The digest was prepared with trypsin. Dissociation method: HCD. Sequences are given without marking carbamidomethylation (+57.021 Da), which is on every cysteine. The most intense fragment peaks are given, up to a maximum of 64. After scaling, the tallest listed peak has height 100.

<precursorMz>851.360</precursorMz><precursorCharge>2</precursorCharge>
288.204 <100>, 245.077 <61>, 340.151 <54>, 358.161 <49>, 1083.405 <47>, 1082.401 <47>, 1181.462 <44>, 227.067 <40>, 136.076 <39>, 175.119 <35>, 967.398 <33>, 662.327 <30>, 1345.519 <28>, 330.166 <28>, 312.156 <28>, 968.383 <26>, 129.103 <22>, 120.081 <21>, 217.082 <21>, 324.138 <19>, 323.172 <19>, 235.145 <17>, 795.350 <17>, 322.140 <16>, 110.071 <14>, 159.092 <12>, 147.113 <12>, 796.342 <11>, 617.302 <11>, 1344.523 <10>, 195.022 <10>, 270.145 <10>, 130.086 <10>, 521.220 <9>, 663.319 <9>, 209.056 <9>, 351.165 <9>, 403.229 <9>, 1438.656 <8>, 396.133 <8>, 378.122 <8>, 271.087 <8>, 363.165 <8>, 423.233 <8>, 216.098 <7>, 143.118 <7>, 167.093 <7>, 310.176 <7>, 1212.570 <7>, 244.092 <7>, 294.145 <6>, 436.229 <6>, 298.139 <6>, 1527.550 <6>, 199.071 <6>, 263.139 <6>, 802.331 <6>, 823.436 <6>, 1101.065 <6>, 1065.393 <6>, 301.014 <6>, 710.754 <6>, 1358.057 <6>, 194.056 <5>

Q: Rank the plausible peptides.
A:
1. (ac)-DSLYVDGDCTMDIR (99%)

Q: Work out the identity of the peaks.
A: 288.20 [y(2)], 245.08 [b(2)], 340.15 [b(3)-H2O], 358.16 [b(3)], 227.07 [b(2)-H2O], 136.08 [imm(Y)], 175.12 [y(1)], 967.40 [y(8)], 330.17 [a(3)], 217.08 [a(2)], 235.15 [internal YV-CO], 795.35 [y(6)], 617.30 [y(5)-H2O], 521.22 [b(4)], 403.23 [y(3)], 263.14 [internal YV], 1065.39 [y(9)-NH3]

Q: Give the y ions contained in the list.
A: y1, y2, y3, y6 and y8.

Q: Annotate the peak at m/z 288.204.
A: You are looking at y(2) at m/z 288.204, which corresponds to the last 2 residues (IR), charge 1+.